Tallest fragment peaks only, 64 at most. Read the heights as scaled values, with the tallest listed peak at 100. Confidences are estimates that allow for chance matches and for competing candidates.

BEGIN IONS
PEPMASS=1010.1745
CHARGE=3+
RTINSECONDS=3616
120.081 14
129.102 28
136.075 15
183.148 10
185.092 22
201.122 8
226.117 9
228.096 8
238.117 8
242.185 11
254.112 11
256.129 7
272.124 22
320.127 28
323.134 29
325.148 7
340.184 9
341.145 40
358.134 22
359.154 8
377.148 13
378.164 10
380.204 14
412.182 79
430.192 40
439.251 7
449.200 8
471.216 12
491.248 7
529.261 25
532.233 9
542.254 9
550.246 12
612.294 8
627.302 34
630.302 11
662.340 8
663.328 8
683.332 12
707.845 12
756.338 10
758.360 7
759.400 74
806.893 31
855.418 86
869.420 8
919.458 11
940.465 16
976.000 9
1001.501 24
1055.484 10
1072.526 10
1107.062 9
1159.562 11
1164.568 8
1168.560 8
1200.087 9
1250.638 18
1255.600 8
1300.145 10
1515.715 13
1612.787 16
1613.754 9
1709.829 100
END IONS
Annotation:
627.30  y5
756.34  y6 +E
869.42  y7 +L
940.47  y8 +A
1055.48  y9 +D
1168.56  y10 +L
1255.60  y11 +S
1515.72  y13 +PY
758.36  y13^2+
1612.79  y14 +P
806.89  y14^2+
1709.83  y15 +P
855.42  y15^2+
919.46  y16^2+ +K
976.00  y17^2+ +L
1107.06  y19^2+ +YV
1164.57  y20^2+ +D
1200.09  y21^2+ +A
1250.64  y22^2+ +T
1300.15  y23^2+ +V
185.09  b2 +(+42.01)-AA
272.12  b3 +S
359.15  b4 +S
430.19  b5 +A
529.26  b6 +V
630.30  b7 +T
254.11  b3-H2O
341.15  b4-H2O
412.18  b5-H2O
612.29  b7-H2O
683.33  b8-H2O
201.12  VT internal
242.19  LK internal
340.18  LEP internal
378.16  DYV internal
449.20  ADYV internal
491.25  DYVL internal
542.25  PPPYS internal
136.08  Imm-Y
Peptide candidates: {"(+42.01)-AASSAVTADYVLKPPPYSLDALEPHMSR": 0.99}
Modifications: acetylation on the N-terminus
Elemental formula: C135H210N34O43S
Mass error: +0.2 ppm
Backbone bonds with an ion: 20 of 27
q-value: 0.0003
Precursor neutral mass: 3027.502 Da

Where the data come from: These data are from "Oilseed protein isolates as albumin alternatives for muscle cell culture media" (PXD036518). Recorded for this sample: organism: Brassica napus; material: rapeseed protein isolate; extract: alkaline extraction, acid precipitation, soluble at pH 7.2, ultrafiltration 3 kDa. Digestion enzyme: trypsin. Instrument: Orbitrap Exploris 480 (fragmentation by HCD).